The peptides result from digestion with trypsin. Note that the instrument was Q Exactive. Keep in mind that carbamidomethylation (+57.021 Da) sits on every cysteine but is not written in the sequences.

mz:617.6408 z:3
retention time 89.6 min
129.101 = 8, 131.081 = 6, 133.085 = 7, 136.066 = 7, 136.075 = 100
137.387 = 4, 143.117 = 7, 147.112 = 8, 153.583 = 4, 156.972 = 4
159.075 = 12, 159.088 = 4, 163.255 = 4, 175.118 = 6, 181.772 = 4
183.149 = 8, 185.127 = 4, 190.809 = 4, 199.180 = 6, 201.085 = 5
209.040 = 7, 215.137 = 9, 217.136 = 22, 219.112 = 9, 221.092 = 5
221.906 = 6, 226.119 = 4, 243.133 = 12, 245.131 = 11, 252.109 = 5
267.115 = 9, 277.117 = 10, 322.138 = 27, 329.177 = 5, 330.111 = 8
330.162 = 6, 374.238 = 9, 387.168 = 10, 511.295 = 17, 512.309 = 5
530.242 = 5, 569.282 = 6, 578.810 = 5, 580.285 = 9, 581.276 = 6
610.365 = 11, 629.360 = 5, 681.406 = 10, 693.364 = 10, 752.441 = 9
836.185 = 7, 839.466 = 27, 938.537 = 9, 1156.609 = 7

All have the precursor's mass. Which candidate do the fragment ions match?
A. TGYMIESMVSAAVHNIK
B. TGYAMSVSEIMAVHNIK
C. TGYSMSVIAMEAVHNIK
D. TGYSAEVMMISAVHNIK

Answer A: TGYMIESMVSAAVHNIK. Matches (b and y ions) = 12 for A, 7 for B, 7 for C and 7 for D.

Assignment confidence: high
Fragment annotation: 129.10 y1-H2O, 131.08 a2, 136.08 immonium Y, 147.11 y1, 159.08 b2, 215.14 internal-IE-CO, 217.14 internal-MI-CO, 221.09 internal-GY, 243.13 internal-IE, 245.13 internal-MI, 252.11 internal-HN, 322.14 b3, 330.16 internal-IES, 374.24 y3, 511.30 y4, 578.81 y11(2+), 610.37 y5, 681.41 y6, 752.44 y7, 839.47 y8, 938.54 y9, 1156.61 y11